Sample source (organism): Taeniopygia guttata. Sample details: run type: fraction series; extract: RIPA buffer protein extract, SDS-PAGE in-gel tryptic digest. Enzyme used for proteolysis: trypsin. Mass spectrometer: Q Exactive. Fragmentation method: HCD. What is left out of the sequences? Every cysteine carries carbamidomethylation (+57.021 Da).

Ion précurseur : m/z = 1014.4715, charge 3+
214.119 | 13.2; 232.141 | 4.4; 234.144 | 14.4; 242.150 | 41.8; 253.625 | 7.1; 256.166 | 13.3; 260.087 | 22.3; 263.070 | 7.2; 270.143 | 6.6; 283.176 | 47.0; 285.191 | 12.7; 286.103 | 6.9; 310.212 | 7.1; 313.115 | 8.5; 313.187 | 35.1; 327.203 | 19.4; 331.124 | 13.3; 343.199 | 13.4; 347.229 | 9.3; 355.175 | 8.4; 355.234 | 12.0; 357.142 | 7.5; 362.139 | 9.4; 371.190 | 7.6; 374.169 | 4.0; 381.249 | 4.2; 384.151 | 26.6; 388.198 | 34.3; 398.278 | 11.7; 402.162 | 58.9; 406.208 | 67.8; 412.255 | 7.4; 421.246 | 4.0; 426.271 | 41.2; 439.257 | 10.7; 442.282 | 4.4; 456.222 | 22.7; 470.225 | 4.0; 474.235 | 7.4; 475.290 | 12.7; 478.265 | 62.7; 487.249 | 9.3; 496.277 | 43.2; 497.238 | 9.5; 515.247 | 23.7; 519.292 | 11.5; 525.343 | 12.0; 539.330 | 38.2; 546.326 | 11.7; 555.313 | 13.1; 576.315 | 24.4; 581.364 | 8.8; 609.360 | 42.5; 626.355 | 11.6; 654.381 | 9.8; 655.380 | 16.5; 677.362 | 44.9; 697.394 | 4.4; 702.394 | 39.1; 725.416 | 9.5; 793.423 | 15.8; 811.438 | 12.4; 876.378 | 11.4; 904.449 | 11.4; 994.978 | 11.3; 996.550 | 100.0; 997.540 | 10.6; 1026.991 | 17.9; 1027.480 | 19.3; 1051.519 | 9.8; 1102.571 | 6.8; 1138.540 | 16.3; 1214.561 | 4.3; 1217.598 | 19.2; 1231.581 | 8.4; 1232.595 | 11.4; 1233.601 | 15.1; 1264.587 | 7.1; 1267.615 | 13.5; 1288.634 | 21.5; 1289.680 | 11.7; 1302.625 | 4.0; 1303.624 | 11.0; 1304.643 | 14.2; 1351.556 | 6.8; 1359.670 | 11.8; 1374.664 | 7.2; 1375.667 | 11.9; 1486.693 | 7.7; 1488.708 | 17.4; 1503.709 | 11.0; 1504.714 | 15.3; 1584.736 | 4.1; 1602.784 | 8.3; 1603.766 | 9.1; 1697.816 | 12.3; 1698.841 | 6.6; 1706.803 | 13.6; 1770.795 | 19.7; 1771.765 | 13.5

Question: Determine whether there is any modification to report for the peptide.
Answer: Yes, it is modified: oxidation on M9 and oxidation on M15.

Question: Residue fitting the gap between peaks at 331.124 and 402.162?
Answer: The difference is 71.038, which corresponds to alanine (A), residue mass 71.037.

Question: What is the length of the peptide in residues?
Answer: Length: 28 residues.

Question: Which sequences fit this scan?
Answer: SGDAAIVDM(ox)IPGKPM(ox)CVESFSDYPPLGR (firm)

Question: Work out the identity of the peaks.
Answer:
402.162  b5
283.176  int PGK
702.394  y6
539.330  y5
384.151  b5-18
515.247  b6
260.087  b3
1770.795  y15
1026.991  y18^2+
1138.540  y10
1267.615  y11
331.124  b4
256.166  int AAI
355.234  int AAIV
876.378  b9
904.449  y8
994.978  y18-64^2+
1051.519  y9
497.238  b6-18
362.139  int VDM(ox)
487.249  a6
313.115  b4-18
371.190  int DAAI
442.282  y4
232.141  y2
1214.561  y21^2+
374.169  a5

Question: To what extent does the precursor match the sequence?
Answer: theoretical_mz=1014.4733; error=-1.8 ppm.

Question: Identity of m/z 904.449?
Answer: The peak at m/z 904.449 is assigned to y8, which represents the last 8 residues (SDYPPLGR), charge 1+.

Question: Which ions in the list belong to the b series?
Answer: b3, b4, b5, b6 and b9.